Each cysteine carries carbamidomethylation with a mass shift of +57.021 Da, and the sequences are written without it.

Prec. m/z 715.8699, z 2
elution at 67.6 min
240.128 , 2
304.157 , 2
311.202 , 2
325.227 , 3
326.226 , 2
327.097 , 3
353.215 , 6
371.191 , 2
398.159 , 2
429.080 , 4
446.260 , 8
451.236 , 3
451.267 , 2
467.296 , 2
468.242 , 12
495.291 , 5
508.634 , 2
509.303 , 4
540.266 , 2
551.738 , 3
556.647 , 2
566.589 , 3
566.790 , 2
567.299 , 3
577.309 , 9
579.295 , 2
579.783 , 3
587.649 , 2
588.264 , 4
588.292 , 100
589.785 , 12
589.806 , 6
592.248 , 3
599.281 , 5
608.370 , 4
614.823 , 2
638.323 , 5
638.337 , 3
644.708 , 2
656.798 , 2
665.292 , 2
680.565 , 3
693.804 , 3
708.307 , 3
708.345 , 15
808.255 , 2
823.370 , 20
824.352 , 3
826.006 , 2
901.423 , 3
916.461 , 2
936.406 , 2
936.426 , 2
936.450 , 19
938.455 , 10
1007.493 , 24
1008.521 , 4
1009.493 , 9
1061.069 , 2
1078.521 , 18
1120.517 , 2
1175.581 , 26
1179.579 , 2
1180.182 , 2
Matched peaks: 446.26 y4 | 577.31 y5 | 708.35 y6 | 823.37 y7 | 936.45 y8 | 1007.49 y9 | 1078.52 y10 | 1175.58 y11 | 588.29 y11^2 | 353.22 b4 | 495.29 b6 | 608.37 b7 | 579.30 y11-H2O^2 | 579.78 y11-NH3^2 | 467.30 a6 | 371.19 internal-AALD | 468.24 internal-PAALD | 599.28 internal-PAALDM
Interpretation: VGVPAALDMMLTGR
ID confidence: firm, 99%
PTMs: none
Theoretical neutral mass: 1429.7421 Da
Mass error: -11.8 ppm
Backbone bonds with an ion: 8 of 13
Neutral mass: 1429.725 Da
Order not fixed by the main ion series: V1-V3, L11-R14

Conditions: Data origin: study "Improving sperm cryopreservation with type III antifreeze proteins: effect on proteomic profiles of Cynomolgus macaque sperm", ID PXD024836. Experimental condition: organism: Macaca fascicularis; material: sperm. Protein digestion was performed with trypsin. The instrument was timsTOF Pro.